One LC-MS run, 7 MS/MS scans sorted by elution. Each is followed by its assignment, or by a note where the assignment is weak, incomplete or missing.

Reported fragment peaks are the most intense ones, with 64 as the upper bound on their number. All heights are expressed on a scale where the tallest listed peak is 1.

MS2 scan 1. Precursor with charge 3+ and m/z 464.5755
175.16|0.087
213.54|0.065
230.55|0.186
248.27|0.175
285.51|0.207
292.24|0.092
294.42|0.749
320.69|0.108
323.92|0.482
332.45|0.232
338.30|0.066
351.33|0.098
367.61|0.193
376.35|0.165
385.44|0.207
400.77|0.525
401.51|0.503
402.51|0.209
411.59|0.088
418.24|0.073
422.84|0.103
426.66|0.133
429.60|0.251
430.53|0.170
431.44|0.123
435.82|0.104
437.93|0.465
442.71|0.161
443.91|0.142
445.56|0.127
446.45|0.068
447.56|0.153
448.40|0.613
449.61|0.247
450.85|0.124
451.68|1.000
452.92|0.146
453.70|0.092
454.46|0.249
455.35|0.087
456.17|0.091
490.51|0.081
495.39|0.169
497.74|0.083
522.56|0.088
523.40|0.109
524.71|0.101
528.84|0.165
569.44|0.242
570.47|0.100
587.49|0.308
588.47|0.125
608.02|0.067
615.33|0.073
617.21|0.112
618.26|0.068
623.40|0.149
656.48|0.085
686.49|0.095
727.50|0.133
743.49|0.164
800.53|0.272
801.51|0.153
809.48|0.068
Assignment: (tmt)-SHEGETAYIR, probability 0.60; alternatively other, probability 0.40
Marked peaks: {"y1": 175.16, "b3++": 292.24, "b4++": 320.69, "b5++": 385.44, "b6++": 435.82, "y5": 623.40, "y7": 809.48}

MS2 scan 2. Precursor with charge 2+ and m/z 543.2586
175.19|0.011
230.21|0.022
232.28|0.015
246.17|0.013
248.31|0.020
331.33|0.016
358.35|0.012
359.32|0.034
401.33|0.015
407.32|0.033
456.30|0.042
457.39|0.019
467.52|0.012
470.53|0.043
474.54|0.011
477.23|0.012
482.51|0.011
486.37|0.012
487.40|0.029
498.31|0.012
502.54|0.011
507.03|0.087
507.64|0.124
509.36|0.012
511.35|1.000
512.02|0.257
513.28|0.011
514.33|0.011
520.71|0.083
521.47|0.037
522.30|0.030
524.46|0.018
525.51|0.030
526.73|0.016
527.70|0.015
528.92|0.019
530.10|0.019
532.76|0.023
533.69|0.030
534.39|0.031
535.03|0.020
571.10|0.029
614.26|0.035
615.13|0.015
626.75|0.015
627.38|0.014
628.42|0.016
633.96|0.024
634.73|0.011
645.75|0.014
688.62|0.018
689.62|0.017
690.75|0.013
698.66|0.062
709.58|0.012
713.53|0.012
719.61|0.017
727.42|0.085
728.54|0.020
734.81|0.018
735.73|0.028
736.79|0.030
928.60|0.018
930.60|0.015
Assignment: unidentified

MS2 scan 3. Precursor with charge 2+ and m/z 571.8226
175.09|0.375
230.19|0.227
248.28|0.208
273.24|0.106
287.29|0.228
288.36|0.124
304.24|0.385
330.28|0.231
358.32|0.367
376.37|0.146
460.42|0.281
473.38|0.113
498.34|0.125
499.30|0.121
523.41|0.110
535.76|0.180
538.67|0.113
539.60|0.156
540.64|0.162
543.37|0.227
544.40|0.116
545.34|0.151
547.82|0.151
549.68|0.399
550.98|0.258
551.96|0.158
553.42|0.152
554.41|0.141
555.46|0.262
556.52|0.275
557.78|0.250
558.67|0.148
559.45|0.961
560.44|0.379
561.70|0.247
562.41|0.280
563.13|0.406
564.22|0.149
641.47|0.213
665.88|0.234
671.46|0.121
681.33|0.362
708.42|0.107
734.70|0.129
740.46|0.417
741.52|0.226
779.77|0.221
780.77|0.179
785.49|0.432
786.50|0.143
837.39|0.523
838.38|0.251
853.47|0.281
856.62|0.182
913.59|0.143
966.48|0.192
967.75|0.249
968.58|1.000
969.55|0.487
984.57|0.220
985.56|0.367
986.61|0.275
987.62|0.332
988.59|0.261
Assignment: (tmt)-GAPEGVIDR, probability 0.90
Marked peaks: {"y1": 175.09, "b1": 287.29, "a2": 330.28, "b2": 358.32, "y5": 559.45, "y5 isotope": 560.44, "precursor-H2O++": 563.13, "b5": 641.47, "b6": 740.46, "b6 isotope": 741.52, "y7": 785.49, "y7 isotope": 786.50, "b7": 853.47, "y8": 856.62, "b8": 968.58, "b8 isotope": 969.55}

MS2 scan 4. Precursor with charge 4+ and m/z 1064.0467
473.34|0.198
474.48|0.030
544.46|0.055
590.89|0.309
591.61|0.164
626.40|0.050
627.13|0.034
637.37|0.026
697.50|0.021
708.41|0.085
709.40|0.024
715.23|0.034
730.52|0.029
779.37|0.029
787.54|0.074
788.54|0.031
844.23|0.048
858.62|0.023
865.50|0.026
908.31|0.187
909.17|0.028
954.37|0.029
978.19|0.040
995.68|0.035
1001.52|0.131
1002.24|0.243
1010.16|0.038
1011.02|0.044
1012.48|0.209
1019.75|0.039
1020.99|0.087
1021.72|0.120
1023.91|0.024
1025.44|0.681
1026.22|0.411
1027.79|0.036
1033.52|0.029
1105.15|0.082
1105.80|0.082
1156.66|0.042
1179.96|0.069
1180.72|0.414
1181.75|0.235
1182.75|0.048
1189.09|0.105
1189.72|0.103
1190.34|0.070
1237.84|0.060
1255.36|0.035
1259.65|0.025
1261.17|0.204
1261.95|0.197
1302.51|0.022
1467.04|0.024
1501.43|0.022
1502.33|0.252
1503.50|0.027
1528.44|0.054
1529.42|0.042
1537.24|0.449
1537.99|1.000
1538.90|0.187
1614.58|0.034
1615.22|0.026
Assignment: (tmt)-AEPEK(tmt)SEGAAEEQPEPAPAPEQEAAAPGPAAGGEAPK(tmt), probability 0.99
Marked peaks: {"y2": 473.34, "y2 isotope": 474.48, "y3": 544.46, "y11++": 590.89, "y12++": 626.40, "y14++": 697.50, "y5": 730.52, "y6": 787.54, "y6 isotope": 788.54, "y7": 858.62, "b13++": 908.31, "b5-H2O": 995.68, "b15++": 1020.99, "b17++": 1105.15, "y11": 1180.72, "y11 isotope": 1181.75, "b19++": 1189.09, "b20++": 1237.84, "b26++": 1537.24, "b28++": 1614.58}

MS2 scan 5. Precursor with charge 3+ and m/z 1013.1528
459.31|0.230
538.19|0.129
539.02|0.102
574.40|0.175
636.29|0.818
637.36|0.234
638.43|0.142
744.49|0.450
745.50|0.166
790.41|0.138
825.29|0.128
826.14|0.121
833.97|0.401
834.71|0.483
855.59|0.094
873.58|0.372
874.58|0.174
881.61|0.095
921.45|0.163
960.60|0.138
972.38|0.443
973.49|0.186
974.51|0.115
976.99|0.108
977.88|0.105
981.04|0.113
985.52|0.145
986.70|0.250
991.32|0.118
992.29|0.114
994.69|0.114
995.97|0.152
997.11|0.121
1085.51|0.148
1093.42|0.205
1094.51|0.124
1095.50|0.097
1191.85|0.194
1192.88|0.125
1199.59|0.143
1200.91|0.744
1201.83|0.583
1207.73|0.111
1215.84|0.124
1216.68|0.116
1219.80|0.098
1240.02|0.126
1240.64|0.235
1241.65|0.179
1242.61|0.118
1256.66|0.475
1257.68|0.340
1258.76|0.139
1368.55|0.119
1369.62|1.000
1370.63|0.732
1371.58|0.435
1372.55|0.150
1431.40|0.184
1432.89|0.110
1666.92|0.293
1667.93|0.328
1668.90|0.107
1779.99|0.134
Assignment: none found

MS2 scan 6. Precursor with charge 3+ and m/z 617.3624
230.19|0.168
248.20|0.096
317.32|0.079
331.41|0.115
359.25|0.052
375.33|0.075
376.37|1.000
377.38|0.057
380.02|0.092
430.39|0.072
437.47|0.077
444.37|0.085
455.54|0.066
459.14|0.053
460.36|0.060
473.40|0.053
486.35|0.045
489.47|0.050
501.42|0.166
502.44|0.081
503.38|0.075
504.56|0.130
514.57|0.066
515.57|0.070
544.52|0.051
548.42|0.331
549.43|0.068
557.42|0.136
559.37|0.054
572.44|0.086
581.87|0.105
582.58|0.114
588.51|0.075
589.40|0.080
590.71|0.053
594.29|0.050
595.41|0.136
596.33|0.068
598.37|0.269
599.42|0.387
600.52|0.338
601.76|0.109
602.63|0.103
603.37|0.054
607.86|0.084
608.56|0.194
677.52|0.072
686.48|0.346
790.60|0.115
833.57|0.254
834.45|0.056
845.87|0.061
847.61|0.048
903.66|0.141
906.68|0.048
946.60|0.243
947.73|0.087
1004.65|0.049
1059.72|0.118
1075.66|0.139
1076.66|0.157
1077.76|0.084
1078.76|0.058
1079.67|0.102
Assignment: (tmt)-TLLEC(cam)VRLRTFGR, probability 0.55; alternatively other, probability 0.45
Marked peaks: {"b1": 331.41, "y6++": 375.33, "b2": 444.37, "b6++": 473.40, "b3": 557.42, "b8++": 607.86, "b4": 686.48, "y8": 1004.65}

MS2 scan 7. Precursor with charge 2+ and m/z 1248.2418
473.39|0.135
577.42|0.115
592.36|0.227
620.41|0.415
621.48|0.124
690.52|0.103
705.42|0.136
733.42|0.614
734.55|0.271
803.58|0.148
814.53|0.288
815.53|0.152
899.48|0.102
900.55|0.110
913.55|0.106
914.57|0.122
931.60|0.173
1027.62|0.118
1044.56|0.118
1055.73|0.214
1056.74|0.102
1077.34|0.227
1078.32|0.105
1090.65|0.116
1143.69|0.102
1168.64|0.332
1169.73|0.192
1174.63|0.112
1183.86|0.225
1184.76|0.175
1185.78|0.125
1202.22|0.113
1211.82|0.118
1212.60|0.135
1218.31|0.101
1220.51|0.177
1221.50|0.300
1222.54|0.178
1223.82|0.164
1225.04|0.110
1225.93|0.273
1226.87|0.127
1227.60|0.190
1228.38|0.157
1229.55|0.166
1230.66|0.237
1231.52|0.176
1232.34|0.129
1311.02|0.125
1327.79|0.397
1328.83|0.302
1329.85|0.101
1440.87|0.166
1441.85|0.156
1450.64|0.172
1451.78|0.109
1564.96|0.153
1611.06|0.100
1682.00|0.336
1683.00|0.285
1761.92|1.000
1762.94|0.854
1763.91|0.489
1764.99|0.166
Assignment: (tmt)-IPC(cam)VDAGLISPLVQLLNSK(tmt), probability 0.95; alternatively (tmt)-IPC(cam)VDAGLISPVLQLLNSK(tmt), probability 0.05
Two adjacent residues could be the other way round.
Marked peaks (top candidate): {"y3": 577.42, "y4": 690.52, "y5": 803.58, "b5": 814.53, "b5 isotope": 815.53, "y6-H2O": 913.55, "y6-NH3 or a7": 914.57, "y6": 931.60, "a8": 1027.62, "y18++": 1077.34, "y8": 1143.69, "b9": 1168.64, "b9 isotope": 1169.73, "y10": 1327.79, "y10 isotope": 1328.83, "y11": 1440.87, "y11 isotope": 1441.85, "b13": 1564.96, "y13": 1611.06, "y14": 1682.00, "y14 isotope": 1683.00}

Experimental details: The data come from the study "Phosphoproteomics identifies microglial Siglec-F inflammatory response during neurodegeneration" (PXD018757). Sample organism: Mus musculus. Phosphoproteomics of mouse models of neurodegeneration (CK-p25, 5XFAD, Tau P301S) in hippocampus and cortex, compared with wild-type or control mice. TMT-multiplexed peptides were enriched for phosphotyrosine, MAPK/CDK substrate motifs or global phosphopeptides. Experimental condition: method: TMT labelled, phosphopeptide enrichment, LC-MS/MS. Digestion protease: trypsin. Note that fragmentation was by CID. Fragment tolerance: 0.5 m/z.